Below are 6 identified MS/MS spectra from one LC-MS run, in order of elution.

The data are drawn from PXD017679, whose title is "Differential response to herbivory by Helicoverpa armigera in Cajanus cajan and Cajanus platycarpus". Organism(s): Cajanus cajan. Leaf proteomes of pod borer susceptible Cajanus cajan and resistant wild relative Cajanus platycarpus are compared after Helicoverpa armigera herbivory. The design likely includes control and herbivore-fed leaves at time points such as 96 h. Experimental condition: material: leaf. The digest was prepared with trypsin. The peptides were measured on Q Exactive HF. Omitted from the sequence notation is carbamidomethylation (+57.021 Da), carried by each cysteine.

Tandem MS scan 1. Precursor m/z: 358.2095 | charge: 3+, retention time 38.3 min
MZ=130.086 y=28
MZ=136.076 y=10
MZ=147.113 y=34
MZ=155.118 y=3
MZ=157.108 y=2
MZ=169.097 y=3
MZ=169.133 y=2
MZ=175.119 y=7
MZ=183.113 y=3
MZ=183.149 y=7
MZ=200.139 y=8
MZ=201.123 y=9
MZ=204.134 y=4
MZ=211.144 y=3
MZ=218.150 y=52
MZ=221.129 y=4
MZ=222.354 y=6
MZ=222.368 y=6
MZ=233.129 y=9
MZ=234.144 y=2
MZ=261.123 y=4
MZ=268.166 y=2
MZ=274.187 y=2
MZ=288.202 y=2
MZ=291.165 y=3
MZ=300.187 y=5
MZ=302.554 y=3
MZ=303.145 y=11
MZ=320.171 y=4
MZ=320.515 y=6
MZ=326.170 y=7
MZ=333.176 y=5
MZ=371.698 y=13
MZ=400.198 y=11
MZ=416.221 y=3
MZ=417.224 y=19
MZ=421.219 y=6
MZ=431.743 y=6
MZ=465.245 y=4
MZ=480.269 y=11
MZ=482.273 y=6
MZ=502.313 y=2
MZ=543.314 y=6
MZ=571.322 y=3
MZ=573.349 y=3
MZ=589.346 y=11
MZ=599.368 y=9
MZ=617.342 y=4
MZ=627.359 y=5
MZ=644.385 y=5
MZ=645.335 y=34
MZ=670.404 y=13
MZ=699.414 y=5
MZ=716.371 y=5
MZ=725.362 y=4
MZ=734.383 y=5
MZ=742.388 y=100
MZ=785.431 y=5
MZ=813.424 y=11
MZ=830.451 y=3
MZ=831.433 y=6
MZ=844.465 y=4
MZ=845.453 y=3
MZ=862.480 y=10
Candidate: IPYRPIDAK
Confidence: confident
Not ruled out: none found
Assigned peaks: 130.086 = y(1)-NH3+, 136.076 = imm. Y, 147.113 = y(1)+, 183.149 = a(2)+, 200.139 = y(2)-H2O+, 201.123 = y(2)-NH3+, 211.144 = b(2)+, 218.150 = y(2)+, 320.515 = y(8)+++, 326.170 = int. PID, 333.176 = y(3)+, 417.224 = int. PYR, 431.743 = y(7)++, 480.269 = y(8)++, 482.273 = int. RPID, 543.314 = y(5)+, 599.368 = a(5)+, 627.359 = b(5)+, 699.414 = y(6)+, 742.388 = int. PYRPID, 844.465 = y(7)-H2O+, 845.453 = y(7)-NH3+, 862.480 = y(7)+

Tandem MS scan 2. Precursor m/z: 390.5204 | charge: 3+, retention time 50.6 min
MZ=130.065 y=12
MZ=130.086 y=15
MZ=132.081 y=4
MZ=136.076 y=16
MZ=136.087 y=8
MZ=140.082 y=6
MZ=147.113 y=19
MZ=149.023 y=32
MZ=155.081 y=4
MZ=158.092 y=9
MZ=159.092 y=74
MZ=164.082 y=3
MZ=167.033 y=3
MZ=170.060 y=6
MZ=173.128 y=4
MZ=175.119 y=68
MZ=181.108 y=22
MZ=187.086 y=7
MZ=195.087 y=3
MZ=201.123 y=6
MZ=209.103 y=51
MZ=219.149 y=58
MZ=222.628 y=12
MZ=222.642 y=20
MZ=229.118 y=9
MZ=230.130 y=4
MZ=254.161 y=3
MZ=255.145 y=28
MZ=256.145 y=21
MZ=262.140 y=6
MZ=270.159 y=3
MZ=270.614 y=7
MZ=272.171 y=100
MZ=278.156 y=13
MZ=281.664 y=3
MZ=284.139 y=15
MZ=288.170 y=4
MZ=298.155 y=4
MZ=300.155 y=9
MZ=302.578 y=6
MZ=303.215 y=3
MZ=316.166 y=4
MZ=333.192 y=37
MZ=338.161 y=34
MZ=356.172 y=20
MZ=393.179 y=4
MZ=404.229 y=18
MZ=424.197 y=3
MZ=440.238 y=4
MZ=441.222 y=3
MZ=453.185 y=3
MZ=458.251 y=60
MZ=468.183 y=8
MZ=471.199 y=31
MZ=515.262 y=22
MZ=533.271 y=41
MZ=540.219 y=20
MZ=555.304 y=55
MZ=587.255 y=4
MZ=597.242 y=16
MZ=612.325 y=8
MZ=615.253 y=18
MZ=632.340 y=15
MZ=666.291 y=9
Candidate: HAFDSGPWPR
Confidence: confident
Not ruled out: none found
Assigned peaks: 155.081 = int. GP, 158.092 = y(1)-NH3+, 159.092 = imm. W, 175.119 = y(1)+, 181.108 = a(2)+, 209.103 = b(2)+, 254.161 = y(2)-H2O+, 255.145 = y(2)-NH3+, 256.145 = int. PW-CO, 270.614 = b(5)-H2O++, 272.171 = y(2)+, 278.156 = y(4)++, 284.139 = int. PW, 298.155 = y(5)-NH3++, 338.161 = b(3)-H2O+, 356.172 = b(3)+, 440.238 = y(3)-H2O+, 441.222 = y(3)-NH3+, 453.185 = b(4)-H2O+, 458.251 = y(3)+, 471.199 = b(4)+, 540.219 = b(5)-H2O+, 555.304 = y(4)+, 587.255 = a(6)+, 597.242 = b(6)-H2O+, 612.325 = y(5)+, 615.253 = b(6)+

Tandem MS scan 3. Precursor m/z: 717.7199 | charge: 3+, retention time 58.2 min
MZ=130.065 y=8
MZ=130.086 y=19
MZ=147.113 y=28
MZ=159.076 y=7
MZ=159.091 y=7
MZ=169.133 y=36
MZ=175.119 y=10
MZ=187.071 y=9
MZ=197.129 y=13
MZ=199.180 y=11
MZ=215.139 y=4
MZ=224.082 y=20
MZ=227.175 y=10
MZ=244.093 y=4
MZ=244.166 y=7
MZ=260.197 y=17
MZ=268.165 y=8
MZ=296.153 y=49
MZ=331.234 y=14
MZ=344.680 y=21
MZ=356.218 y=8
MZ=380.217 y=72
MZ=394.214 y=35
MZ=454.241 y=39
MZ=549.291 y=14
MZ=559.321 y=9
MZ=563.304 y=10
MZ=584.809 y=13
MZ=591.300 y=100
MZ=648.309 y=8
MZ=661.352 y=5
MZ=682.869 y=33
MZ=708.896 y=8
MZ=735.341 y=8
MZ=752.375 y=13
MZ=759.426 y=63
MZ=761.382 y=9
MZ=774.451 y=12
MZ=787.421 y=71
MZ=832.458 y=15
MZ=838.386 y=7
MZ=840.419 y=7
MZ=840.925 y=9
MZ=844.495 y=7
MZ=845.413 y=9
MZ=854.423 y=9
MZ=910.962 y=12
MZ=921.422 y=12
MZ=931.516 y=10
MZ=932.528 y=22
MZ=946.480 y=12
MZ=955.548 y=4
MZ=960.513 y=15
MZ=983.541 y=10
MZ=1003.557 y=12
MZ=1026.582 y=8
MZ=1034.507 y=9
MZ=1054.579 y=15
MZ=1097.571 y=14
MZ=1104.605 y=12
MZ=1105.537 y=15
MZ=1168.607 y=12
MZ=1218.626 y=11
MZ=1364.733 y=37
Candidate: RAPEHPVPVAHQDSWLALK
Confidence: confident
Not ruled out: none found
Assigned peaks: 130.086 = y(1)-NH3+, 147.113 = y(1)+, 159.091 = imm. W, 169.133 = int. PV-CO, 197.129 = int. PV, 244.093 = int. QD, 260.197 = y(2)+, 268.165 = int. PVA, 296.153 = b(5)++, 331.234 = y(3)+, 344.680 = b(6)++, 394.214 = b(7)++, 454.241 = b(4)+, 549.291 = y(9)++, 563.304 = a(5)+, 584.809 = y(10)++, 591.300 = b(5)+, 648.309 = int. PVAHQD, 682.869 = y(12)++, 752.375 = b(14)-H2O++, 759.426 = a(7)+, 761.382 = b(14)++, 787.421 = b(7)+, 832.458 = y(7)+, 845.413 = b(15)-H2O++, 854.423 = b(15)++, 910.962 = b(16)++, 946.480 = b(17)++, 955.548 = a(9)+, 960.513 = y(8)+, 983.541 = b(9)+, 1026.582 = a(10)+, 1054.579 = b(10)+, 1097.571 = y(9)+, 1168.607 = y(10)+, 1364.733 = y(12)+

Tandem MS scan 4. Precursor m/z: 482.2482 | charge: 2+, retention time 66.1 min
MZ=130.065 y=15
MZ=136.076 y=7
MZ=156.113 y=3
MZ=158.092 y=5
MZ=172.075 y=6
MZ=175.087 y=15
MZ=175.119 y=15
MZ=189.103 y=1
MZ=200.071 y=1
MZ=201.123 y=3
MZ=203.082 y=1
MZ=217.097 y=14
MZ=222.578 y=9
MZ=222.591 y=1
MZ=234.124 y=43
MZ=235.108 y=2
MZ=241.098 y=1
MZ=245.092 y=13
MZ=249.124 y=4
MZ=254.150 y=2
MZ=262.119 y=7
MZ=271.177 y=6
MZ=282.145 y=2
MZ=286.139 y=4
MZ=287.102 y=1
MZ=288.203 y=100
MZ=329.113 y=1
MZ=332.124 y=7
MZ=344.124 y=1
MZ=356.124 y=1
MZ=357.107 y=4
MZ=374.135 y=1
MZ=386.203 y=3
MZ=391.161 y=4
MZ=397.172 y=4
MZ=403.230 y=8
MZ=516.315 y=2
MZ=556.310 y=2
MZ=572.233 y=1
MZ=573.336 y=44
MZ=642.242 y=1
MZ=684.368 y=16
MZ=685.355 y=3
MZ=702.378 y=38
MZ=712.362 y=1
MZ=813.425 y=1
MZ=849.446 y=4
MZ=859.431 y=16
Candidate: NFEGLDLR
Confidence: confident
Not ruled out: none found
Assigned peaks: 158.092 = y(1)-NH3+, 175.119 = y(1)+, 234.124 = a(2)+, 245.092 = b(2)-NH3+, 262.119 = b(2)+, 271.177 = y(2)-NH3+, 286.139 = int. GLD, 288.203 = y(2)+, 374.135 = b(3)-NH3+, 386.203 = y(3)-NH3+, 391.161 = b(3)+, 403.230 = y(3)+, 516.315 = y(4)+, 556.310 = y(5)-NH3+, 573.336 = y(5)+, 684.368 = y(6)-H2O+, 685.355 = y(6)-NH3+, 702.378 = y(6)+, 849.446 = y(7)+

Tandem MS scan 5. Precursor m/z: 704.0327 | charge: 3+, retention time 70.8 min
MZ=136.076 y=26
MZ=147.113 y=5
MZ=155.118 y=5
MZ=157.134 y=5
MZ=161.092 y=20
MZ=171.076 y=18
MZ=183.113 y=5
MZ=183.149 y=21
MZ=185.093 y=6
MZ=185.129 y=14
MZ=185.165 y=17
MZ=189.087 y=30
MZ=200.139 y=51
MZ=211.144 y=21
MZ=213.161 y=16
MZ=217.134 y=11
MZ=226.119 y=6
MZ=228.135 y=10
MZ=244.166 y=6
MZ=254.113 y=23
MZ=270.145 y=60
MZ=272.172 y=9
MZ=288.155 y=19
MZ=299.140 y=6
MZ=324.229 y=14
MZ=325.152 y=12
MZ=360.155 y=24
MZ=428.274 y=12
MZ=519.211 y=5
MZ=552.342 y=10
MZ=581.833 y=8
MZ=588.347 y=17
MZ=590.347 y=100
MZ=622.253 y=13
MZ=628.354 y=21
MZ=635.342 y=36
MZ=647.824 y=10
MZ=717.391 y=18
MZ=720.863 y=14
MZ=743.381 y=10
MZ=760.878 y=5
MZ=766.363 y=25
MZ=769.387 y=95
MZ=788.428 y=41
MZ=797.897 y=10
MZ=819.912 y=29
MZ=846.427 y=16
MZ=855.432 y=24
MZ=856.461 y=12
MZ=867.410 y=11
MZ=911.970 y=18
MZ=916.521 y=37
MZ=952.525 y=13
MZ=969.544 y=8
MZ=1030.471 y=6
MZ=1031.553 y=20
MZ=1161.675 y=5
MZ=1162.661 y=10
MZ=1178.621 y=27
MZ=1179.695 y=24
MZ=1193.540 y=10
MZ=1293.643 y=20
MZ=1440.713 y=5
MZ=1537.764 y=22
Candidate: TSVLATPFDFDKAESTRPK
Confidence: confident
Not ruled out: none found
Assigned peaks: 147.113 = y(1)+, 157.134 = int. LA-CO, 161.092 = a(2)+, 171.076 = b(2)-H2O+, 185.129 = int. LA, 185.165 = int. VL-CO, 189.087 = b(2)+, 200.139 = int. KA, 213.161 = int. VL, 244.166 = y(2)+, 270.145 = b(3)-H2O+, 288.155 = b(3)+, 360.155 = int. PFD, 588.347 = y(5)+, 622.253 = int. PFDFD, 717.391 = y(6)+, 720.863 = y(12)++, 760.878 = y(13)-NH3++, 769.387 = y(13)++, 788.428 = y(7)+, 819.912 = y(14)++, 846.427 = y(15)-H2O++, 855.432 = y(15)++, 911.970 = y(16)++, 916.521 = y(8)+, 1031.553 = y(9)+, 1178.621 = y(10)+, 1293.643 = y(11)+, 1440.713 = y(12)+, 1537.764 = y(13)+

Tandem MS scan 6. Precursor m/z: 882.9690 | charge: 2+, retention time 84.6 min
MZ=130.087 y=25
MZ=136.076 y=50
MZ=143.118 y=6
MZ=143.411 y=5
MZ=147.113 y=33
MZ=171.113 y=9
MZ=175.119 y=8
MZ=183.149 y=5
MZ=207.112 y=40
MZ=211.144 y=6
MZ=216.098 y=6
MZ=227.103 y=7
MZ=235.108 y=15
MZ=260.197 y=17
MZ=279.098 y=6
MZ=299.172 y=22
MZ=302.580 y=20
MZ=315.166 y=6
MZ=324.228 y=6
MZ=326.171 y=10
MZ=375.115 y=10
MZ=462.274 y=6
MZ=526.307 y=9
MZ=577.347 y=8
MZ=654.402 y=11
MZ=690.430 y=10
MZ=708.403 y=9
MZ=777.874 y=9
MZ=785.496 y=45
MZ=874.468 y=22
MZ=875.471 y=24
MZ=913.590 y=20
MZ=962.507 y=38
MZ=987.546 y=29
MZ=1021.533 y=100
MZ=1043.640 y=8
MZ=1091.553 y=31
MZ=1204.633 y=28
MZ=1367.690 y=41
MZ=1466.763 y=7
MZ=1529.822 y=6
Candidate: GLQVYIESPIYNVNR
Confidence: confident
Not ruled out: none found
Assigned peaks: 136.076 = imm. Y, 143.118 = a(2)+, 171.113 = b(2)+, 175.119 = y(1)+, 299.172 = b(3)+, 875.471 = y(7)+, 962.507 = y(8)+, 1091.553 = y(9)+, 1204.633 = y(10)+, 1367.690 = y(11)+, 1466.763 = y(12)+